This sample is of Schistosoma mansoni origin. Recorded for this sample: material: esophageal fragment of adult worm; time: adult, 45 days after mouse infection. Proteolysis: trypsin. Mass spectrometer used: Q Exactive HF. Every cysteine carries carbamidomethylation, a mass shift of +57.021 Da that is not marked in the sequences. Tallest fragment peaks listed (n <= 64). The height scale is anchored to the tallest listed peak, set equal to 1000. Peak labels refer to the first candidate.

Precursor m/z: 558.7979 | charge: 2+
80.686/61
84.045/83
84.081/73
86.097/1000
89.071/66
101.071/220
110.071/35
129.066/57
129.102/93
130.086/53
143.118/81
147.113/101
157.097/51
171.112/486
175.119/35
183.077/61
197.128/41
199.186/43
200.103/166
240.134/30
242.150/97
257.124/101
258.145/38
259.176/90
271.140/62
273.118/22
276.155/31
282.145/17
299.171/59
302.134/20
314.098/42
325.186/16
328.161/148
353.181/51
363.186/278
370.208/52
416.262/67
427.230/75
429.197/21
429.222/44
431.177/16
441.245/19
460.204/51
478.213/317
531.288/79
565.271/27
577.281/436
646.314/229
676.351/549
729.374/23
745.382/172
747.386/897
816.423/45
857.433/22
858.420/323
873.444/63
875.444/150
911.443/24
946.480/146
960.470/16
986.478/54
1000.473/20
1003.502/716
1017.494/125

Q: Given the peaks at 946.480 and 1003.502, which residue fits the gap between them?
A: The separation is 57.022, consistent with glycine (G) at residue mass 57.021.

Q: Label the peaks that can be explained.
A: y1 147.11, y2 276.16, y3 363.19, y4 478.21, y5 577.28, y6 676.35, y7 747.39, y8 875.44, y9 946.48, y10 1003.50, b2 171.11, b3 242.15, b4 370.21, b5 441.25, y1-18 129.10, y1-17 130.09, y2-18 258.15, y4-18 460.20, y7-18 729.37, y8-18 857.43, y8-17 858.42, y8-18^2 429.22, y10-17 986.48, b4-17 353.18, a2 143.12, internal GA 129.07, internal AQ 200.10, internal GAQ 257.12, internal AQA 271.14, internal QAV 299.17, internal VDS 302.13, internal GAQA 328.16, internal VDSE 431.18, E-18 immonium 84.05, K-17 immonium 84.08, L/I immonium 86.10, Q immonium 101.07

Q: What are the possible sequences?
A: IGAQAVVDSEK, 99%

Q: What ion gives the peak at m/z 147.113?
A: You are looking at y1 at m/z 147.113, which corresponds to the last residue (K), charge 1+.

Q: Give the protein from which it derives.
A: Voltage-dependent anion-selective channel,putative (G4M1U8), residues 151 to 161.